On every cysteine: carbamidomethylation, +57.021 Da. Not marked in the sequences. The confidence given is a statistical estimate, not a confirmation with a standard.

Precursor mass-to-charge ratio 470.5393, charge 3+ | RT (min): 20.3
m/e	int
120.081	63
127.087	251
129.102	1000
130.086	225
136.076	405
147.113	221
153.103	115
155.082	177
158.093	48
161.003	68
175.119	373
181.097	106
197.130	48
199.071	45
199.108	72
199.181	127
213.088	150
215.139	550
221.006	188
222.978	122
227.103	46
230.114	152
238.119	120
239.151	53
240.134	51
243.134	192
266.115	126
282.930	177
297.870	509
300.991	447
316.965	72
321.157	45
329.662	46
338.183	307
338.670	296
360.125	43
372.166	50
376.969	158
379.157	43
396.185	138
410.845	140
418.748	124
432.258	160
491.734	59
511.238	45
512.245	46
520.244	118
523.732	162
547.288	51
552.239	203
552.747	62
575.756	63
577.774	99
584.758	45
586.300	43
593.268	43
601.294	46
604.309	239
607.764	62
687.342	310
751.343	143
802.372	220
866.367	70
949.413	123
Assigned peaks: 147.11: y1, 432.26: y3, 547.29: y4, 604.31: y5, 751.34: y6, 866.37: y7, 243.13: b2, 129.10: y1-18, 130.09: y1-17, 586.30: y5-18, 687.34: y6-64, 802.37: y7-64, 949.41: y8-64, 215.14: a2
Best hit: IEGPM[+15.9949]DM[+15.9949]GDREK (near certain)
Modified residues: oxidation on M5 and oxidation on M7; Calculated monoisotopic mass: 1408.5963 Da; Matched intensity: 35%; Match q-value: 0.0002; Protein match: methylaspartate ammonia-lyase (TDE_2235, Q73KI3); Order taken from the database: I1-E2, G3-M5, R10-E11

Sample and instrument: Sample: Treponema denticola ATCC 35405. Sample details: strain: ATCC 35405. The protein sample was treated with trypsin for digestion. Mass spectrometer used: Q Exactive.